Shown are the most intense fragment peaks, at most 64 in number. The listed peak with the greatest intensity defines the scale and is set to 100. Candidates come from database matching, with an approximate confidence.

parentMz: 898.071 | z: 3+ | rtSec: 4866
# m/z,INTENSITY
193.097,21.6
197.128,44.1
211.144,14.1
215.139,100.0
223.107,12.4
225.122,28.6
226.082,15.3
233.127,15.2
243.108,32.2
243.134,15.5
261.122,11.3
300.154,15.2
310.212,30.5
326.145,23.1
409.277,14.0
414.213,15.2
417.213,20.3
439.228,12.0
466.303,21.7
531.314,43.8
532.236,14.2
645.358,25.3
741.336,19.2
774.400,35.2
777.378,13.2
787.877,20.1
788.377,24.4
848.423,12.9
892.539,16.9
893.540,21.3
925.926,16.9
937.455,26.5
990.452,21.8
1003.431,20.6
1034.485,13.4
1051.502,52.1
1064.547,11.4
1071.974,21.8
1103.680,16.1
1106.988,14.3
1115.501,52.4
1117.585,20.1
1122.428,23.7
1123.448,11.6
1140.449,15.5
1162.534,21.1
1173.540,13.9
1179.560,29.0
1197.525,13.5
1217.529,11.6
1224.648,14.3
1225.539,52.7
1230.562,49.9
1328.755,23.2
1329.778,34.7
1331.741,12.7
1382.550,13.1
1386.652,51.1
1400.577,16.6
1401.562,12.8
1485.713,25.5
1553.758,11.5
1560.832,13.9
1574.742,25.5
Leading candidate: EIGYSYEFEPYLQNYENPSTVK, carrying a sodium ion in place of a proton (+21.982 Da) at an undetermined site (confidence 0.90)
Taxon: Nasonia vitripennis
Observed mass: 2691.191 Da
What each peak is: 215.139: a(2) | 225.122: b(2)-H2O | 233.127: int PY-CO | 243.108: int QN | 243.134: b(2) | 261.122: int PY | 300.154: b(3) | 531.314: y(5) | 532.236: b(5)-H2O | 645.358: y(6) | 774.400: y(7) | 925.926: y(15)++ | 937.455: y(8) | 990.452: y(16)++ | 1034.485: y(9)-NH3 | 1051.502: y(9) | 1071.974: y(17)++ | 1106.988: y(18)-NH3++ | 1115.501: y(18)++ | 1122.428: b(9)-H2O | 1140.449: b(9) | 1162.534: y(10)-NH3 | 1179.560: y(10) | 1225.539: y(20)++ | 1382.550: b(11)-H2O | 1400.577: b(11)

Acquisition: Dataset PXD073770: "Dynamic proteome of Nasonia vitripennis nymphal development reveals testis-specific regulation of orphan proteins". Taxon: Nasonia vitripennis. For digestion, trypsin was used. Instrument used: Q Exactive HF.